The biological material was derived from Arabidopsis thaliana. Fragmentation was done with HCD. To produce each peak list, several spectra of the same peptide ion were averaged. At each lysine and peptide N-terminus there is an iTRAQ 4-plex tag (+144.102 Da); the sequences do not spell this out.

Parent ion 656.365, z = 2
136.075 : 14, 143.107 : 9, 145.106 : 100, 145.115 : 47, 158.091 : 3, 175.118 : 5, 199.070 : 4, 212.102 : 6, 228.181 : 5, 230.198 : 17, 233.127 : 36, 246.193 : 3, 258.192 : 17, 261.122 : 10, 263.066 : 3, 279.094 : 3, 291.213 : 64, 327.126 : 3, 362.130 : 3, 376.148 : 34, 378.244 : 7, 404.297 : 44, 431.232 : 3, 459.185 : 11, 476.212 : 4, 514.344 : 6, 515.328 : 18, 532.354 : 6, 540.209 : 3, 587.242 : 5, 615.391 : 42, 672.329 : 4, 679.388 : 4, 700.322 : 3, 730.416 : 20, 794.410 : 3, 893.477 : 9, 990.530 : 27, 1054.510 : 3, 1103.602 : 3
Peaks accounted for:
291.213	y1 +K
404.297	y2 +L
532.354	y3 +Q
679.388	y4 +M(+15.99)
794.410	y5 +D
258.192	b1 +I
514.344	y3-H2O
515.328	y3-NH3
615.391	y4-CH4SO
730.416	y5-CH4SO
893.477	y6-CH4SO
990.530	y7-CH4SO
230.198	a1
376.148	int. PYD
136.075	immonium Y
145.106	cleaved tag
ID: IPYDM(+15.99)QLK (prob. 99%)
Modifications: oxidation on M5
Elemental formula: C54[13C]6H98N12[15N]2O16S
Calculated mass: 1310.7148 Da
Source protein: Cytochrome f (petA, P56771)
Protein's organism: Arabidopsis thaliana
Order not fixed by the main ion series: P2-Y3